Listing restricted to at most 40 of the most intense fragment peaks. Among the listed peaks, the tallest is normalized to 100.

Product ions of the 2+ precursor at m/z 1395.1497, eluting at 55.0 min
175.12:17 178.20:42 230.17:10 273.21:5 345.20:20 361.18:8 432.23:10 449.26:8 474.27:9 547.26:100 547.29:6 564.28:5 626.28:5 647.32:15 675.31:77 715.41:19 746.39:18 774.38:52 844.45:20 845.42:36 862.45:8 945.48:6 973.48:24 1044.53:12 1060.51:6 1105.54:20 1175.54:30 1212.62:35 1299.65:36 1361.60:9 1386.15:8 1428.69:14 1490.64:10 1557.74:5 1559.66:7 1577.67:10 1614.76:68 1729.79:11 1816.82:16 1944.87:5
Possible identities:
1. [+229.1629]-DSDQVAQSDGEESPAAEEQLLGER 99%
PTMs: a TMT 6/10/11-plex tag on the N-terminus; Precursor error: +0.4 ppm; Share of listed intensity explained: 87%; Backbone bonds with an ion: 19 of 23; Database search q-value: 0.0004; Protein match: Protein transport protein Sec31A (Sec31a, Q3UPL0); Observed mass: 2788.285 Da; Residues the ladder does not order: P14-A15, A16-E17, Q19-L20, G22-E23
Peaks accounted for: y1 = 175.12, cleaved tag = 230.17, b1 = 345.20, y3 = 361.18, b2 = 432.23, y4 = 474.27, b3 = 547.26, internal-PAAEEQ = 626.28, a4 = 647.32, b4 = 675.31, y6 = 715.41, a5 = 746.39, b5 = 774.38, y7 = 844.45, b6 = 845.42, a7 = 945.48, b7 = 973.48, y9 = 1044.53, b8 = 1060.51, b9 = 1175.54, y11 = 1212.62, y12 = 1299.65, b11 = 1361.60, precursor-H2O^2+ = 1386.15, y13 = 1428.69, b12 = 1490.64, y14 = 1557.74, b13-H2O = 1559.66, b13 = 1577.67, y15 = 1614.76, y16 = 1729.79, y18 = 1944.87

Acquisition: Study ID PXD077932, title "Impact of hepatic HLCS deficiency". Organism: Mus musculus. Sample conditions: run type: fraction series; material: liver; genotype: Hlcs floxed; time: 24 h fasted; tmt mix: eGFP-injected control and iCre-injected Hlcs liver knockout; fraction: 23. Enzyme used for proteolysis: trypsin. Data were collected with HCD fragmentation on Orbitrap Fusion Lumos.